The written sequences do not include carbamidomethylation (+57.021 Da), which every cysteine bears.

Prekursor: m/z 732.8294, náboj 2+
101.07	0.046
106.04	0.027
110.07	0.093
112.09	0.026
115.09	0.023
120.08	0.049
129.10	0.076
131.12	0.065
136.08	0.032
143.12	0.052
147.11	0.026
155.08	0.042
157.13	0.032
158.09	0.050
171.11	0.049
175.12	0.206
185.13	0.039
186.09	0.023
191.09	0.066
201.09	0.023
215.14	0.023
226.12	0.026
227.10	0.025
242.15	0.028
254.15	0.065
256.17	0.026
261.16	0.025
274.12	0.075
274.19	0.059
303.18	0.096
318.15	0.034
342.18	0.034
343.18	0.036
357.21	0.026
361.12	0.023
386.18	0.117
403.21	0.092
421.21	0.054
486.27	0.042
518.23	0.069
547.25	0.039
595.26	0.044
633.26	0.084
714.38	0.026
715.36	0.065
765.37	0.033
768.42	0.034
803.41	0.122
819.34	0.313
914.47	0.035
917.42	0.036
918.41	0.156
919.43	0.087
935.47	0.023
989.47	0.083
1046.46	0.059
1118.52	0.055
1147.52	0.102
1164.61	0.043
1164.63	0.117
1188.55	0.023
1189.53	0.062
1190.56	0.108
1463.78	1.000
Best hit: LGM[+15.9949]TQVWDDNNR [confident, 99%]
Modified residues: oxidation on M3
Chemical formula: C60H93N19O22S
Monoisotopic mass: 1463.6463 Da
Bond coverage: 9 of 11
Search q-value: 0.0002
Protein: Large ribosomal subunit protein uL3 (rplC, A0ABY3Z5R3)
Location: 13-24
Protein's organism: Streptomyces rimosus
Order not fixed by the main ion series: L1-G2
Assigned peaks:
  819.34 y6
  175.12 y1
  918.41 y7
  1147.52 y9
  403.21 y3
  633.26 y5
  518.23 y4
  254.15 b3-CH4SO
  1046.46 y8
  143.12 a2
  158.09 y1-NH3
  171.11 b2
  101.07 immonium Q
  547.25 b5
  318.15 b3
  112.09 immonium R-NH3

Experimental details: Species sampled: Streptomyces rimosus subsp. rimosus. enzyme=trypsin. The mass spectrometer was Q Exactive HF. Fragments with a clear isotope pattern were recalculated as singly charged ions.